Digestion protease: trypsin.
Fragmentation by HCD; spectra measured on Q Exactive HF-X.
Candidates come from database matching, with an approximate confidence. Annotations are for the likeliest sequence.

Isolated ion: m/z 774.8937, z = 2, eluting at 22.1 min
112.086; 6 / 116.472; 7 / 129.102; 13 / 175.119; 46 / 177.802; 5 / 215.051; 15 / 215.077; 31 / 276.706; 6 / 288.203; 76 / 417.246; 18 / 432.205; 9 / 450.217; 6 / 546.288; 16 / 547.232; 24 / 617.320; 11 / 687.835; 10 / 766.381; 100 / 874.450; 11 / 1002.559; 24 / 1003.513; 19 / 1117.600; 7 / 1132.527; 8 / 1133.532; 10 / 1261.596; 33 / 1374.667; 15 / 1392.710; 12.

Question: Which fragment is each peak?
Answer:
imm(R-NH3)	112.086
y1	175.119
y2	288.203
y3	417.246
b4	432.205
y4	546.288
b5	547.232
b12(2+)	687.835
prec-NH3(2+)	766.381
b8	874.450
y8	1002.559
b9	1003.513
y9	1117.600
b10	1132.527
b10 13C	1133.532
b11	1261.596
b12	1374.667

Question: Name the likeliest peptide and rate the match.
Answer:
1. GSMRDKAKEEELR (0.99)